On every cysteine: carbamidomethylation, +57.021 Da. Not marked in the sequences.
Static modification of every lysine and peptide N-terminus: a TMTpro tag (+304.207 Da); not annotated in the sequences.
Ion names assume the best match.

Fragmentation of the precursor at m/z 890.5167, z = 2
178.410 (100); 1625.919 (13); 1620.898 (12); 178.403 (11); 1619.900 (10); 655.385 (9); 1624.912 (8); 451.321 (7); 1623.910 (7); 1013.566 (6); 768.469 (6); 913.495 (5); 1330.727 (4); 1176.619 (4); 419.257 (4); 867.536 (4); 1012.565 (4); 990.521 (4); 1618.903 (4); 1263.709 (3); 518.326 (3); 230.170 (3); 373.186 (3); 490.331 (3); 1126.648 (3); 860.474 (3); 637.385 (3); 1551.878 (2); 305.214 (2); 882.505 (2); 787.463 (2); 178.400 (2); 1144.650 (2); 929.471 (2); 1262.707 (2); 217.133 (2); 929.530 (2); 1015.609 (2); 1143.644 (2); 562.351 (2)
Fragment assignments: 305.214 = tag ion; 419.257 = b1; 451.321 = y1; 490.331 = a2; 518.326 = b2; 562.351 = y2-H2O; 637.385 = y3; 655.385 = b3; 768.469 = b4; 867.536 = b5; 913.495 = y5; 1012.565 = y6; 1143.644 = b7; 1144.650 = b7 M+1; 1262.707 = y8
Putative IDs:
* NVHIVFEGEK - 99%
Elemental formula: C69[13C]14H132N16[15N]4O22; Theoretical neutral mass: 1779.0176 Da; Precursor error: +0.7 ppm; Matched intensity: 21%; Protein: Cysteine and histidine-rich domain-containing protein 1 (CHORDC1, Q9UHD1); Residues: 265-274; Neutral mass: 1779.019 Da; Cleavage: one end was not made by the enzyme

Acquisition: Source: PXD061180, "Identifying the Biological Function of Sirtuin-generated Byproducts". Material from Homo sapiens was analysed. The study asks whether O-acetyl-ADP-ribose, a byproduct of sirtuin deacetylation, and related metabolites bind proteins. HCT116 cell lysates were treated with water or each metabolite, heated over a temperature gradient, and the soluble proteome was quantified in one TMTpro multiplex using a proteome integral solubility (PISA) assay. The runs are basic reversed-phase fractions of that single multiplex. The digest was prepared with trypsin. Measured on Orbitrap Fusion Lumos (HCD).